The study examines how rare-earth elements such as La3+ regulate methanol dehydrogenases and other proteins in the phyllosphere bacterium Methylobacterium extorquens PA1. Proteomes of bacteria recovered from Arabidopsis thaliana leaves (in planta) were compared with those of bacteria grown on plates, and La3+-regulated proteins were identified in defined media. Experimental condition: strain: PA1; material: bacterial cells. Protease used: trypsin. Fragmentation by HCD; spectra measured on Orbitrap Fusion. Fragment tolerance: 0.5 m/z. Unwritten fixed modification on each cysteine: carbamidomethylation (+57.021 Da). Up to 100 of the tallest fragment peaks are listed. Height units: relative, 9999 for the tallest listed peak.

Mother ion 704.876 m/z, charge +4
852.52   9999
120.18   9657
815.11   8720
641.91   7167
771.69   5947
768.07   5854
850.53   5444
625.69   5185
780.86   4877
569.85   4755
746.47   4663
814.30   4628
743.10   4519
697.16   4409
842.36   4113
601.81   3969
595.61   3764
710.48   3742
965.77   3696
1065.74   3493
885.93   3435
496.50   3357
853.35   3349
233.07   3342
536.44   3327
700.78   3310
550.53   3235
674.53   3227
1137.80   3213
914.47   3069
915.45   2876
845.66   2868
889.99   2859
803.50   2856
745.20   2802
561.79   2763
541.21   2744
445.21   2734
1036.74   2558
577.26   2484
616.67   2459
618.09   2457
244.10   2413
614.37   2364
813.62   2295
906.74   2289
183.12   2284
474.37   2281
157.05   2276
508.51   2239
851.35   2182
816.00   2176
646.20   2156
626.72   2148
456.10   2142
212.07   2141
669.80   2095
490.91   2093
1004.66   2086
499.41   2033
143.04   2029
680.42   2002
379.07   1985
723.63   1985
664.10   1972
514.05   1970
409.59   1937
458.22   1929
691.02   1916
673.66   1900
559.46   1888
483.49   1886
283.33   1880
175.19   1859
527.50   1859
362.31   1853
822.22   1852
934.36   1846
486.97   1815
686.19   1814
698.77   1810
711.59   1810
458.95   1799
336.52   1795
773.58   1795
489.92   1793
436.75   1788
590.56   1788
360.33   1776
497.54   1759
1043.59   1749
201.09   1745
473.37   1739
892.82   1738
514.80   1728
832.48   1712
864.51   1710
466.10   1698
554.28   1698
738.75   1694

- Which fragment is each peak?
  175.19 y1, 595.61 y5, 710.48 y6, 852.52 y8, 965.77 y9, 1036.74 y10, 1137.80 y11, 743.10 y14^2, 771.69 y15^2, 815.11 y16^2, 850.53 y17^2, 885.93 y18^2, 527.50 b5, 674.53 b6, 773.58 b7, 473.37 b9^2, 559.46 b11^2, 700.78 p-H2O^4, 120.18 imm(F), 711.59 y6 M+1, 853.35 y8 M+1

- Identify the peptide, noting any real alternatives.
  KPMVAFVDGTAASGAYITAIAADHIVAR (0.99)